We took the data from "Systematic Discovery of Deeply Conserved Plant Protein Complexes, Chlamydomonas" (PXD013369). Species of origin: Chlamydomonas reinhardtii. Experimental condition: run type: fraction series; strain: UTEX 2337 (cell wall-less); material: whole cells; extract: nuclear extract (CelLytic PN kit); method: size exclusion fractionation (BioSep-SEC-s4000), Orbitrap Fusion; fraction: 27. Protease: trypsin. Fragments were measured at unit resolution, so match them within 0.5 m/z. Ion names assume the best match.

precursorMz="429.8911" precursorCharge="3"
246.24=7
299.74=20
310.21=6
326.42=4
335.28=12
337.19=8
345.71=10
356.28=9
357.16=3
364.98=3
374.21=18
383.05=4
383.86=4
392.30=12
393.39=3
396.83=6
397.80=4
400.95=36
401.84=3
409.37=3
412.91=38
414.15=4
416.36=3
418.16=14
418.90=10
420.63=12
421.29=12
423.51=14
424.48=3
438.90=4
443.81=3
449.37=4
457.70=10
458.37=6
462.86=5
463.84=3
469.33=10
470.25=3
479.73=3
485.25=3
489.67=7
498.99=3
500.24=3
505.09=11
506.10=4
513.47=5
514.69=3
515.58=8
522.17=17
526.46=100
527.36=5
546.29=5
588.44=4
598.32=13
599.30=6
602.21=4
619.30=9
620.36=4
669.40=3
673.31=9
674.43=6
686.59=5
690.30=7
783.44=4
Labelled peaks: {"246.24": "y2", "299.74": "b5++", "310.21": "y5++", "335.28": "b6++", "345.71": "y6++", "356.28": "b3", "374.21": "y3", "392.30": "b7++", "457.70": "b8++ or y8-H2O++", "469.33": "b4", "470.25": "b4 iso1", "598.32": "b5", "599.30": "b5 iso1", "619.30": "y5", "620.36": "y5 iso1", "669.40": "b6", "673.31": "y6-NH3", "690.30": "y6", "783.44": "b7"}
Best candidate: RAQLEANMQAR
Estimated probability: 99%
Monoisotopic mass: 1286.6514 Da | Order taken from the database: R1-Q3, A10-R11